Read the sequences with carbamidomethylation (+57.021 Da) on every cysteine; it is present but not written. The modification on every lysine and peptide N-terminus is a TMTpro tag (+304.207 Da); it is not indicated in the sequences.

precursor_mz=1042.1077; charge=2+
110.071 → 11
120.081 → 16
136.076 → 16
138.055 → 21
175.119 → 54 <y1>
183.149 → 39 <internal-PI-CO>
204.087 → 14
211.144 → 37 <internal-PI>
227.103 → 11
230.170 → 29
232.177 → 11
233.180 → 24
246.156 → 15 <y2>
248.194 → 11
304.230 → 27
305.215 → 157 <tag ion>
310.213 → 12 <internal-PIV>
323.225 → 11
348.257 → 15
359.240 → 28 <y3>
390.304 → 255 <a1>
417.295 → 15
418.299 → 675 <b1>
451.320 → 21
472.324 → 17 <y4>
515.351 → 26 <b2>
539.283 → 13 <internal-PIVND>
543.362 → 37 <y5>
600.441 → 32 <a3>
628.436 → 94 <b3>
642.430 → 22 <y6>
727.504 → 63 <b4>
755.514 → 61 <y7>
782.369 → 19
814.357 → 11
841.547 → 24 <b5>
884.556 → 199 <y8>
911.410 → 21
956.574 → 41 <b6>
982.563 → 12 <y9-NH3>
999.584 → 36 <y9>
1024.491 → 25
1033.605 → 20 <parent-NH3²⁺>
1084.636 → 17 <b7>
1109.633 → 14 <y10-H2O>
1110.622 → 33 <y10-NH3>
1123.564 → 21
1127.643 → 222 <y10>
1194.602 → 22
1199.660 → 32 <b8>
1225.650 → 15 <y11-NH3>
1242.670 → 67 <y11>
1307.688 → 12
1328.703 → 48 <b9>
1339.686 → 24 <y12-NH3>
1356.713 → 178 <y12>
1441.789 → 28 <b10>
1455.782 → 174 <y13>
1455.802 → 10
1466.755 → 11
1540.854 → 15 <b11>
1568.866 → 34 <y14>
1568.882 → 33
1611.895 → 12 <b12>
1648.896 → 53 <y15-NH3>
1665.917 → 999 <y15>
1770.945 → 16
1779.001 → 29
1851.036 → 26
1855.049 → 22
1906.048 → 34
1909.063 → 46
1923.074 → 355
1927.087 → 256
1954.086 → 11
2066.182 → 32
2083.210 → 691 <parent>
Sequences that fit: {"LPIVNDQDELVAIIAR": "99%"}
Error: -0.0 ppm
Matched intensity: 79%
Protein match: Inosine-5'-monophosphate dehydrogenase 1 (Impdh1, D3ZLZ7)
Residues whose order the peaks leave open: none

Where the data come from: Sample origin: Rattus norvegicus. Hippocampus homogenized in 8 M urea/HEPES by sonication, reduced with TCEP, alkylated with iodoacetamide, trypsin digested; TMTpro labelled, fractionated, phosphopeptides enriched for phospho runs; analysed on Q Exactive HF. Conditions of this sample: material: hippocampus; time: aged (70 weeks old at start); tmt mix: ethanol gavage and water gavage rats; fraction: 4. Protease: trypsin. The instrument in this experiment was Q Exactive HF.